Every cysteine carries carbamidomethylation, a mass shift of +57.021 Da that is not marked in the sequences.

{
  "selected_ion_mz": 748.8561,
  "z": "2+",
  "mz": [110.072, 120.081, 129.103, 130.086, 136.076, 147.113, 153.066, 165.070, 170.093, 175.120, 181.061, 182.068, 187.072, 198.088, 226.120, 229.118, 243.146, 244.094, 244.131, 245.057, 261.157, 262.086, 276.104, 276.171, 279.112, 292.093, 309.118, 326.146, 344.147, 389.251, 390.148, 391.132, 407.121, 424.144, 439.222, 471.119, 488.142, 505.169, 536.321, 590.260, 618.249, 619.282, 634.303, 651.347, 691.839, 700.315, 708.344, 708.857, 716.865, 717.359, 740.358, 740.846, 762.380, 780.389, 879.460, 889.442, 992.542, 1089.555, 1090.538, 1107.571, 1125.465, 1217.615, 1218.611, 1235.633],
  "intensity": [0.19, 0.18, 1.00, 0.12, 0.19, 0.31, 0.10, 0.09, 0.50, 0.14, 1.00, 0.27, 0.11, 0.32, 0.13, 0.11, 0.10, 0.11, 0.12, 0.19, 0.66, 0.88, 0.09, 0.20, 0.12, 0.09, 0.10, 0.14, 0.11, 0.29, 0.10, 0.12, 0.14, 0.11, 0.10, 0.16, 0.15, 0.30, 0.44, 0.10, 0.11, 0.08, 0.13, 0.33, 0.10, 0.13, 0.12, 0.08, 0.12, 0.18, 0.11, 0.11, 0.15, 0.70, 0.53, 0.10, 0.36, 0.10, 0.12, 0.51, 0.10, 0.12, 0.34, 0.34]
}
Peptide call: NM[+15.9949]QDLVEDFKNK - secure
PTMs: oxidation on M2
Elemental formula: C63H101N17O23S
Calculated mass: 1495.6977 Da
Intensity explained: 66%
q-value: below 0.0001
Species: Homo sapiens
Measured neutral mass: 1495.698 Da
Residues whose order the peaks leave open: none
Assigned peaks:
129.103 → y1-H2O
262.086 → b2
780.389 → y6
261.157 → y2
879.460 → y7
1107.571 → y9
536.321 → y4
992.542 → y8
1218.611 → y10-NH3
1235.633 → y10
651.347 → y5
198.088 → b2-CH4SO
147.113 → y1
505.169 → b4
389.251 → y3
276.171 → int FK
245.057 → b2-NH3
120.081 → immonium F
762.380 → y6-H2O
488.142 → b4-NH3
326.146 → b3-CH4SO
130.086 → y1-NH3
244.131 → y2-NH3
1217.615 → y10-H2O
391.132 → int M[+15.9949]QD
1090.538 → y9-NH3
229.118 → int DL
244.094 → int QD
344.147 → int VED
691.839 → y11++
390.148 → b3
243.146 → y2-H2O
1089.555 → y9-H2O
276.104 → int M[+15.9949]Q

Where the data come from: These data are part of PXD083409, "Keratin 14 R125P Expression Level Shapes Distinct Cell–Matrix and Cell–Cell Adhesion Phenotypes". The material is from Homo sapiens. The sample: material: integrin adhesion complexes from keratinocytes; time: 72 h culture; extract: DTBP-crosslinked integrin adhesion complex isolation, in-gel trypsin digestion. Protein cleavage by trypsin. Instrument: Q Exactive HF.